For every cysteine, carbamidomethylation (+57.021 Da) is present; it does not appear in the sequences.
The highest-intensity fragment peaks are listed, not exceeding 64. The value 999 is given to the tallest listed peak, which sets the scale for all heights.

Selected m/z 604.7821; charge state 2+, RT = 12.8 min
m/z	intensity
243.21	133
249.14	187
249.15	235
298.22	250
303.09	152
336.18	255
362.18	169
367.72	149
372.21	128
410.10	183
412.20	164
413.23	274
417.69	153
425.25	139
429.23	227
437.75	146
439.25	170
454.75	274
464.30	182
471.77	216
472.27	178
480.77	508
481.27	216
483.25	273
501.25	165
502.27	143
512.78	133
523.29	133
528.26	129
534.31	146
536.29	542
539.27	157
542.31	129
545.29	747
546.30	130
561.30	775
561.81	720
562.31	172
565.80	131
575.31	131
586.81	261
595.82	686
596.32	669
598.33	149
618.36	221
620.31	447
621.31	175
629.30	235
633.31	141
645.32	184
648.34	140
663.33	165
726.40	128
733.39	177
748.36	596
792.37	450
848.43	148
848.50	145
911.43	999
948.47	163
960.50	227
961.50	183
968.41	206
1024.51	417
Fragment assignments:
y2 +ET 249.15
y3 +S 336.18
y4 +F 483.25
y5 +H 620.31
y6 +Q 748.36
y7 +Y 911.43
y8 +I 1024.51
y8++ 512.78
y9++ +P 561.30
b3 +SPI 298.22
b6 +YQH 726.40
b8 +FS 960.50
b8++ 480.77
b9++ +E 545.29
prec-H2O++ 595.82
y5 M+1 621.31
Top hit: SPIYQHFSET
Confidence in the match: almost certain
Chemical formula: C55H77N13O18 | Monoisotopic mass: 1207.5510 Da | Error: -1.1 ppm | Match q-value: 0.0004 | Protein match: ATP-dependent bile acid permease (YBT1, P32386) | Location: 1238-1247 | Species: Saccharomyces cerevisiae

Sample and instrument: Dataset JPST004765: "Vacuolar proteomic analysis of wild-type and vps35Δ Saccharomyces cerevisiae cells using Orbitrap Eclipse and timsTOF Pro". Organism: Saccharomyces cerevisiae. Conditions of this sample: strain: BY4741; material: isolated vacuoles; genotype: wild type; time: stationary phase. Peptides were generated by digestion with trypsin. Fragment tolerance: 0.5 m/z.